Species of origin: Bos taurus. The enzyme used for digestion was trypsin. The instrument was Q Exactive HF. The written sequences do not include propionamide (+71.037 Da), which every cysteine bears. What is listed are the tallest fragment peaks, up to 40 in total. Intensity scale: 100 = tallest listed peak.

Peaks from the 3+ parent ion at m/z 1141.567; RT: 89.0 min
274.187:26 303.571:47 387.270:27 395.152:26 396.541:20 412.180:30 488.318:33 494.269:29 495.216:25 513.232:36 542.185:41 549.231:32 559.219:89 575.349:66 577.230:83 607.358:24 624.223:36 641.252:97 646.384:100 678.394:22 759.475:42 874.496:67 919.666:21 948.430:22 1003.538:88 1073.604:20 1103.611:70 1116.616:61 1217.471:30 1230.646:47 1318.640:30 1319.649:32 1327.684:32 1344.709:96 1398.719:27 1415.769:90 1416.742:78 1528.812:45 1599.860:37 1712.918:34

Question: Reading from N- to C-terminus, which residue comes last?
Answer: That is arginine (R).

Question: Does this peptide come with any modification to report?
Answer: Yes, oxidation on M4.

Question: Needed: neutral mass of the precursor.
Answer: The value is 3421.679 Da, the product of (m/z − 1.00728) and 3.

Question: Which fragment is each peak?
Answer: 274.187 is y2 +VR, 387.270 is y3 +L, 488.318 is y4 +T, 575.349 is y5 +S, 646.384 is y6 +A, 759.475 is y7 +I, 874.496 is y8 +D, 1003.538 is y9 +E, 1116.616 is y10 +L, 1344.709 is y12 +NN, 1528.812 is y14 +LA, 1599.860 is y15 +A, 1103.611 is y20++, 577.230 is b6, 1217.471 is b12, 1327.684 is y12-NH3, 1398.719 is y13-NH3, 513.232 is b6-CH4SO, 559.219 is b6-H2O, 549.231 is a6, 607.358 is PPLWL internal, 641.252 is PDEQGN internal, 678.394 is PPLWLA internal

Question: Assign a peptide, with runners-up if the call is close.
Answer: {"GADM[Oxidation]SVPDEQGNPPLWLALANNLEDIASTLVR": "99%"}

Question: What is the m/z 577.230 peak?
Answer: The peak at m/z 577.230 belongs to b6, i.e. the first 6 residues (GADMSV), charge 1+.